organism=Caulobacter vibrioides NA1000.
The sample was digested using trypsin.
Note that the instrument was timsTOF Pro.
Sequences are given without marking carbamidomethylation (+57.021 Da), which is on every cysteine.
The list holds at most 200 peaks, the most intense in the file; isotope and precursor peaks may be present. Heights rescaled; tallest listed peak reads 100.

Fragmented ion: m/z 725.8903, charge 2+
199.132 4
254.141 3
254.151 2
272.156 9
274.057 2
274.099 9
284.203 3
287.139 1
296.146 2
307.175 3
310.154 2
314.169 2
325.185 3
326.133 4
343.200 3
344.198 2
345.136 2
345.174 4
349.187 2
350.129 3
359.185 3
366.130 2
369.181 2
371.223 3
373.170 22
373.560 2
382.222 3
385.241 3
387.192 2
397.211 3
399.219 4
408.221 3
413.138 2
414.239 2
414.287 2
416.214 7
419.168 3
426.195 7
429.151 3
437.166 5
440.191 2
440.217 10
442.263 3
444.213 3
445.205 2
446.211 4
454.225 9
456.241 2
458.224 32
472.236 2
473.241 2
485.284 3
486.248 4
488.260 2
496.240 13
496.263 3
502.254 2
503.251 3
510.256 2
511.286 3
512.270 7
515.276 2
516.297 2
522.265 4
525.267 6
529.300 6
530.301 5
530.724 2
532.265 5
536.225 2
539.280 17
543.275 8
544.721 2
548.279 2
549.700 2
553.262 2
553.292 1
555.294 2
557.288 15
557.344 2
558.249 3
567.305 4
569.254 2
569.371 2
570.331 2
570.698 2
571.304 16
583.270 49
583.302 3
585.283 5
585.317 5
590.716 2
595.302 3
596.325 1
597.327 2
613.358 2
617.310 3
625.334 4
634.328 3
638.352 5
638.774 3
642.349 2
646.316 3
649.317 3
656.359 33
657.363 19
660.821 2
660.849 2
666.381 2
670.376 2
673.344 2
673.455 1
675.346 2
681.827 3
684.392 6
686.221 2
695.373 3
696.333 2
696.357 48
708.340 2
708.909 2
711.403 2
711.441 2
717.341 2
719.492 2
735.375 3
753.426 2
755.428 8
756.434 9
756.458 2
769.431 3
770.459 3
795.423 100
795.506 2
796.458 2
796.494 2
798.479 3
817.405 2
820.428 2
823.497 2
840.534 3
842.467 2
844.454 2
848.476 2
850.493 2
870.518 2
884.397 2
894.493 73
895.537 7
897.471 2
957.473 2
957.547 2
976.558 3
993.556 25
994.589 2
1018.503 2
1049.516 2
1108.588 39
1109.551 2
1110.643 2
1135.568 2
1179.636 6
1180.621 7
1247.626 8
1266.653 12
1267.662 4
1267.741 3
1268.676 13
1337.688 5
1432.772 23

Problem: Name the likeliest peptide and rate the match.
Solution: LASADVVVLSDYAK - near certain

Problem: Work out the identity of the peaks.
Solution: 254.151: b3-H2O, 272.156: b3, 314.169: internal DVV, 325.185: b4-H2O, 343.200: b4, 366.130: internal SDY, 373.170: internal SADV, 437.166: internal SDYA, 440.217: b5-H2O, 458.224: b5, 496.240: y4, 529.300: a6, 539.280: b6-H2O, 557.288: b6, 583.270: y5, 638.352: b7-H2O, 656.359: b7, 657.363: b7 isotope, 696.357: y6, 755.428: b8, 795.423: y7, 850.493: b9-H2O, 894.493: y8, 993.556: y9, 1108.588: y10, 1179.636: y11, 1266.653: y12, 1267.662: y12 isotope, 1337.688: y13

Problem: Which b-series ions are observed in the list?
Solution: b3, b4, b5, b6, b7 and b8.

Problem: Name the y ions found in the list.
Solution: y4, y5, y6, y7, y8, y9, y10, y11, y12 and y13.

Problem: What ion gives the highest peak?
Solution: The ion observed at m/z 795.423 is y7. It represents the last 7 residues (VLSDYAK), charge 1+.